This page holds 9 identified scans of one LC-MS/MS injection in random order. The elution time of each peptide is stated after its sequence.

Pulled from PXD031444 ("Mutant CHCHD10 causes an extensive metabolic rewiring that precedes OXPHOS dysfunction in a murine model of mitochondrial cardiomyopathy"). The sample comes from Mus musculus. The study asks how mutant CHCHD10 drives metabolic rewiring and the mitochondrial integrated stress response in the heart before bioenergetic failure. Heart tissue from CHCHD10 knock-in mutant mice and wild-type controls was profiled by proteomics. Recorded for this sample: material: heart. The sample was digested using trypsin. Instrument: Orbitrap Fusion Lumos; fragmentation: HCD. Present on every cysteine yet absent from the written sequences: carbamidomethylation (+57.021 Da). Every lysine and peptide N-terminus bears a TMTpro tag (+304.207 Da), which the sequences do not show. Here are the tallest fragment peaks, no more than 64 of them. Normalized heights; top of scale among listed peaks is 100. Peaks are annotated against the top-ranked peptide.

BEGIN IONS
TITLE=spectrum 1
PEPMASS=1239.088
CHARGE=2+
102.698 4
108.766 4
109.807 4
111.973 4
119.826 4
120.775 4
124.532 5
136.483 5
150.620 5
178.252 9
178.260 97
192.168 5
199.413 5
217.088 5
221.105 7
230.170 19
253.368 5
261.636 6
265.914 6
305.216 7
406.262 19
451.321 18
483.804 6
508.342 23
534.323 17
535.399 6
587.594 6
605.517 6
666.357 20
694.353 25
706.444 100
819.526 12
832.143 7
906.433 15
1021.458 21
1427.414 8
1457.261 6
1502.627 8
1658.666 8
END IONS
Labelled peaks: y1 +K = 451.321, y2 +G = 508.342, y4 +PT = 706.444, y5 +L = 819.526, b1 +T = 406.262, b2 +Q = 534.323, b3 +C = 694.353, b5 +PD = 906.433, b6 +D = 1021.458, a3 = 666.357, whole tag = 305.216
Best hit: TQCPDDSTCCELPTGK
Match probability: 99%
Eluted at 38.6 min

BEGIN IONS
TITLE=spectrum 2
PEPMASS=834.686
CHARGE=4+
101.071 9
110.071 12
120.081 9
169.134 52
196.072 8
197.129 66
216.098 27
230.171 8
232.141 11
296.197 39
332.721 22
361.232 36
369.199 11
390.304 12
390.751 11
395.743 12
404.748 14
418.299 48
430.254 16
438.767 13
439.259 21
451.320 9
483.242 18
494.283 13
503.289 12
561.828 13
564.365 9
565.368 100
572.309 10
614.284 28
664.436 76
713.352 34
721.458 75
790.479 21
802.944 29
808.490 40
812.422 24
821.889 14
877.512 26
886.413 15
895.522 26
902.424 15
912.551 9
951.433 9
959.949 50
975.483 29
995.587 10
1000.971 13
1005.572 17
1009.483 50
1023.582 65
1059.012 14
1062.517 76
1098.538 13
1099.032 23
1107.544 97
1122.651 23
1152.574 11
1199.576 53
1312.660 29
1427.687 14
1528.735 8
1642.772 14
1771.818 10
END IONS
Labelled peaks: y2 +GR = 232.141, y3 +H = 369.199, y4 +N = 483.242, y5 +M = 614.284, y6 +V = 713.352, y7 +V = 812.422, y8 +Y = 975.483, y9 +S = 1062.517, y10 +H = 1199.576, y11 +L = 1312.660, y12 +D = 1427.687, y13 +T = 1528.735, y14 +N = 1642.772, y14^2+ = 821.889, y15 +E = 1771.818, y15^2+ = 886.413, y16^2+ +F = 959.949, y17^2+ +V = 1009.483, y18^2+ +V = 1059.012, y19^2+ +P = 1107.544, b1 +I = 418.299, b2 +F = 565.368, b3 +V = 664.436, b4 +G = 721.458, b5 +S = 808.490, b6 +S = 895.522, b7 +Q = 1023.582, b8 +V = 1122.651, y16-17^2+ = 951.433, y17-17^2+ = 1000.971, y19-18^2+ = 1098.538, y19-17^2+ = 1099.032, b5-18 = 790.479, b6-18 = 877.512, b7-18 = 1005.572, a1 = 390.304, a7 = 995.587, internal VP-28 = 169.134, internal VP = 197.129, internal SQ = 216.098, internal VPV = 296.197, internal PVVFE = 572.309, imm(Q) = 101.071, imm(H) = 110.071, imm(F) = 120.081
Best hit: IFVGSSQVPVVFENTDLHSYVVMNHGR
Match probability: 99%
Eluted at 86.8 min

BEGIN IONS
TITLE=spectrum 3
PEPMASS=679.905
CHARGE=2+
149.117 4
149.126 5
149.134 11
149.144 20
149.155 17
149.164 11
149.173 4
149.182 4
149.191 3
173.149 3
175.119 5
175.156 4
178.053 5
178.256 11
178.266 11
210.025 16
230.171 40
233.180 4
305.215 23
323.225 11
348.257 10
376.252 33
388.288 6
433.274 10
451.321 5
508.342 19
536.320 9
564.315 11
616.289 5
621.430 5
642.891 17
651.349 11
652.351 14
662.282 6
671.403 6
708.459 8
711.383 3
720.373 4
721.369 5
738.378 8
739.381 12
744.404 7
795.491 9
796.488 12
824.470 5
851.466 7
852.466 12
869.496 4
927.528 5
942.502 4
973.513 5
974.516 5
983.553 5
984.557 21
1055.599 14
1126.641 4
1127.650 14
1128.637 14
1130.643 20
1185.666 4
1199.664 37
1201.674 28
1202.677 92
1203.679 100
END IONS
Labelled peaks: y2 +KG = 508.342, y3 +L = 621.430, y4 +S = 708.459, y5 +S = 795.491, y7 +GM = 983.553, b1 +A = 376.252, b2 +G = 433.274, b3 +M = 564.315, b4 +S = 651.349, b5 +S = 738.378, b6 +L = 851.466, b5-18 = 720.373, a1 = 348.257, a3 = 536.320, whole tag = 305.215
Best hit: AGMSSLKG
Match probability: 99%
Eluted at 38.3 min

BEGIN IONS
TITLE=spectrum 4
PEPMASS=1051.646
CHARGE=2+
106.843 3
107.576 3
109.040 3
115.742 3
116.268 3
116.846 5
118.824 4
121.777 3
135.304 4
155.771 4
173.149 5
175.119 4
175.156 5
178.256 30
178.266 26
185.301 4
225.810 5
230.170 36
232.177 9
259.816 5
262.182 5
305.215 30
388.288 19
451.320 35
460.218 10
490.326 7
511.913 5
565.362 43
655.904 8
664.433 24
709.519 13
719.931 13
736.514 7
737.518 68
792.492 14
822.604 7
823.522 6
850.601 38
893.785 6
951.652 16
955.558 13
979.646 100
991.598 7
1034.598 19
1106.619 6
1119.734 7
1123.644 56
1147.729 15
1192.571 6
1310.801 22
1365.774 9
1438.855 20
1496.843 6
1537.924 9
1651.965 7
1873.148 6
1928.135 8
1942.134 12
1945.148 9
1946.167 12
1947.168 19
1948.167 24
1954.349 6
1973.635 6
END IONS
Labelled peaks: y1 +K = 451.320, y2 +N = 565.362, y3 +V = 664.433, y4 +Q = 792.492, y5 +Y = 955.558, y7 +PA = 1123.644, y9 +LE = 1365.774, b1 +K = 737.518, b2 +L = 850.601, b3 +E = 979.646, b5 +PA = 1147.729, b6 +Y = 1310.801, b6^2+ = 655.904, b7 +Q = 1438.855, b7^2+ = 719.931, b8 +V = 1537.924, b9 +N = 1651.965, y7-17 = 1106.619, a1 = 709.519, a2 = 822.604, a3 = 951.652, a5 = 1119.734, internal PAYQ = 460.218, whole tag = 305.215
Best hit: KLEPAYQVNK
Match probability: 99%
Eluted at 45.2 min

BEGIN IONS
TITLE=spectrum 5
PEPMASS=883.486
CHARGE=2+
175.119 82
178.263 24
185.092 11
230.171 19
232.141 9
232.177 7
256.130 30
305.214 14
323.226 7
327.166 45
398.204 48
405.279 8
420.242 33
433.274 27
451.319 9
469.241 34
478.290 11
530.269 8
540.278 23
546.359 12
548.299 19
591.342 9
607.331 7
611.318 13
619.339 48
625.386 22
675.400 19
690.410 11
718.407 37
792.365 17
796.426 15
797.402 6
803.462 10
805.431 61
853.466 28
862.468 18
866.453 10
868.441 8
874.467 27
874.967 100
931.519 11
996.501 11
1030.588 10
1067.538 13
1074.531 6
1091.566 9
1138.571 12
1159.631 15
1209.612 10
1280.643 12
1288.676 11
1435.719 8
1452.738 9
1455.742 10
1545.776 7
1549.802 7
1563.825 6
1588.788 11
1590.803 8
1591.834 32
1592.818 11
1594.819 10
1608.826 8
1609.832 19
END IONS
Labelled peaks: y1 +R = 175.119, y3 +FR = 478.290, y4 +E = 607.331, y8 = 1091.566, b1 +Q = 433.274, b2 +L = 546.359, b3 +E = 675.400, b4 +Q = 803.462, b5 +Q = 931.519, b6 +V = 1030.588, b7 +E = 1159.631, b8 +E = 1288.676, b10 +FR = 1591.834, b10^2+ = 796.426, y8-17 = 1074.531, a1 = 405.279, p-17^2+ = 874.967, whole tag = 305.214
Best hit: QLEQQVEEFRR
Match probability: 99%
Eluted at 45.8 min

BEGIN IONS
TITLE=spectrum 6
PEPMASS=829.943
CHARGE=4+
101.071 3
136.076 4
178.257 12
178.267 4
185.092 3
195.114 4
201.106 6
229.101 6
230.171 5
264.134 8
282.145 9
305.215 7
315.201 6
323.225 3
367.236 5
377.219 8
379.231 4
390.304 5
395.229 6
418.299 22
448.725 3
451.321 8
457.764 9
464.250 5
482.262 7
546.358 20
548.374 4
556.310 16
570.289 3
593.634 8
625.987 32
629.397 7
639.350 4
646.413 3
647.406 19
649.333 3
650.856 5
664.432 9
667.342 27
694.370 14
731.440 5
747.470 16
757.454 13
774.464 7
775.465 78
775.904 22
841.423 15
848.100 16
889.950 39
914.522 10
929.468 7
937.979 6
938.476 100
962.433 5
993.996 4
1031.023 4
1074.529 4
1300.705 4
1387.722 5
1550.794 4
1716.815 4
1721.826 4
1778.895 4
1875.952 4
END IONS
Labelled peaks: y1 +K = 451.321, y4 +CFR = 914.522, y4^2+ = 457.764, y8 = 1300.705, y8^2+ = 650.856, y9 +S = 1387.722, y9^2+ = 694.370, y10 +Y = 1550.794, y10^2+ = 775.904, y11^2+ +M = 841.423, y12 +P = 1778.895, y12^2+ = 889.950, y12^3+ = 593.634, y13 +P = 1875.952, y13^2+ = 938.476, y13^3+ = 625.987, y15^2+ +GQ = 1031.023, y16^2+ +S = 1074.529, y20^3+ = 848.100, b1 +L = 418.299, b2 +Q = 546.358, b3 +T = 647.406, b4 +Q = 775.465, y13-18^2+ = 929.468, y14-17^2+ = 993.996, b3-18 = 629.397, b4-18 = 757.454, a1 = 390.304, a4 = 747.470, internal PS = 185.092, internal PP = 195.114, internal PM-28 = 201.106, internal PM = 229.101, internal PPS-18 = 264.134, internal PPS = 282.145, internal PPSL = 395.229, internal PPSLS = 482.262, internal PSLSGQ = 570.289, imm(Q) = 101.071, imm(Y) = 136.076, whole tag = 305.215
Best hit: LQTQPPSLSGQPPMYSGTLDCFRK
Match probability: 99%
Eluted at 71.8 min

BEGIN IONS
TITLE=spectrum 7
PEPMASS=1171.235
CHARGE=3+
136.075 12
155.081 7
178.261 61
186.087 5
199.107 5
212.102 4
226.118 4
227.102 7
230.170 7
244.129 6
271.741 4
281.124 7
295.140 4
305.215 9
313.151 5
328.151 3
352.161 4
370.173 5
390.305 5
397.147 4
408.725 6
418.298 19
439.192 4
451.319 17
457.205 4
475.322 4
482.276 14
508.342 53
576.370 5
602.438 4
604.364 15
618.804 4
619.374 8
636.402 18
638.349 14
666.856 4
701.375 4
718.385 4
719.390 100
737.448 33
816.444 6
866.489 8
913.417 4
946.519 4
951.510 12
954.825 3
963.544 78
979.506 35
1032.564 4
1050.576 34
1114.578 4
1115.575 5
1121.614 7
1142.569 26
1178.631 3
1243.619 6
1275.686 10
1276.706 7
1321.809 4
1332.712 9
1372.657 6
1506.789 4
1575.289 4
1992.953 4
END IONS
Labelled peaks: y1 +K = 451.319, y2 +G = 508.342, y3 +Q = 636.402, y4 +T = 737.448, y5 +E = 866.489, y6 +P = 963.544, y6^2+ = 482.276, y7 +S = 1050.576, y8 +A = 1121.614, y9 +G = 1178.631, y10 +P = 1275.686, y10^2+ = 638.349, y11 +G = 1332.712, y11^2+ = 666.856, b1 +L = 418.298, b2 +G = 475.322, b3 +E = 604.364, b4 +D = 719.390, b5 +P = 816.444, b6 +Y = 979.506, b7 +Y = 1142.569, b8 +T = 1243.619, b9 +E = 1372.657, y3-17 = 619.374, y6-17 = 946.519, y7-18 = 1032.564, b4-18 = 701.375, a1 = 390.305, a3 = 576.370, a6 = 951.510, a7 = 1114.578, internal GP = 155.081, internal GQ = 186.087, internal PE-28 = 199.107, internal GPG = 212.102, internal PGA = 226.118, internal PE = 227.102, internal PGAS = 313.151, internal PET = 328.151, imm(Y) = 136.075, whole tag = 305.215, a7 iso1 = 1115.575
Best hit: LGEDPYYTENGGGQGYSSGPGASPETQGK
Match probability: 99%
Eluted at 52.1 min

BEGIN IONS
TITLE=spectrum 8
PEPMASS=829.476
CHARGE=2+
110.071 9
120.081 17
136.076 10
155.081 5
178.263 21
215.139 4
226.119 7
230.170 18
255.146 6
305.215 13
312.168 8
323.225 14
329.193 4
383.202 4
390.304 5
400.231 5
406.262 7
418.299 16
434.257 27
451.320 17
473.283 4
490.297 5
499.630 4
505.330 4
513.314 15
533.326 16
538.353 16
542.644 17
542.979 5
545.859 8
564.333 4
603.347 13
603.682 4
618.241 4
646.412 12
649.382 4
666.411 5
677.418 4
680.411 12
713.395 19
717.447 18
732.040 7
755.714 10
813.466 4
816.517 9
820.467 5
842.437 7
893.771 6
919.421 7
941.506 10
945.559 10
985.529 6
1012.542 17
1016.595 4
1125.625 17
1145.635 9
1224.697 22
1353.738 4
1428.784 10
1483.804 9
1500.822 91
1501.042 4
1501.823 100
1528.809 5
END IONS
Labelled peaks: y3 +GPR = 329.193, y4 +A = 400.231, y5 +L = 513.314, y7 +AE = 713.395, y8 +E = 842.437, y9 +V = 941.506, y10 +A = 1012.542, y11 +L = 1125.625, y12 +V = 1224.697, b1 +E = 434.257, b2 +V = 533.326, b3 +L = 646.412, b4 +A = 717.447, b5 +V = 816.517, b6 +E = 945.559, b7 +A = 1016.595, b8 +E = 1145.635, y2-17 = 255.146, y3-17 = 312.168, y4-17 = 383.202, a1 = 406.262, a2 = 505.330, p-18^2+ = 820.467, internal AGP = 226.119, whole tag = 305.215
Best hit: EVLAVEAELAGPR
Match probability: 99%
Eluted at 76.2 min

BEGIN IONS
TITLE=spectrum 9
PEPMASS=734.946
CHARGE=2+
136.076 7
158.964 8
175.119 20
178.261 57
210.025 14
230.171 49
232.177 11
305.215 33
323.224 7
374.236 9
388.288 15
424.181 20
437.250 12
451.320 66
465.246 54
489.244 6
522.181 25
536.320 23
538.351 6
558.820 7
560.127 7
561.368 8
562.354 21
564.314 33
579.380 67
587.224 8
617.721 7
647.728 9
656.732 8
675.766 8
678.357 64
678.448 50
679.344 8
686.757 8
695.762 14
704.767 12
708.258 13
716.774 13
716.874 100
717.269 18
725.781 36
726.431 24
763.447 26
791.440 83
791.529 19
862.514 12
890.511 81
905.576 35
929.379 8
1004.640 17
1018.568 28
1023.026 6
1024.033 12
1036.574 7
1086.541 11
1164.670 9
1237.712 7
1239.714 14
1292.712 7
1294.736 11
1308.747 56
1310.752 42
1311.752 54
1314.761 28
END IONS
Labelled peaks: y1 +K = 451.320, y2 +Q = 579.380, y3 +V = 678.448, y4 +L = 791.529, y5 +N = 905.576, y6 +V = 1004.640, b1 +C = 465.246, b2 +V = 564.314, b3 +N = 678.357, b4 +L = 791.440, b5 +V = 890.511, b6 +Q = 1018.568, y2-18 = 561.368, y2-17 = 562.354, a1 = 437.250, a2 = 536.320, a4 = 763.447, a5 = 862.514, p-17^2+ = 726.431, whole tag = 305.215
Best hit: CVNLVQK
Match probability: 99%
Eluted at 45.8 min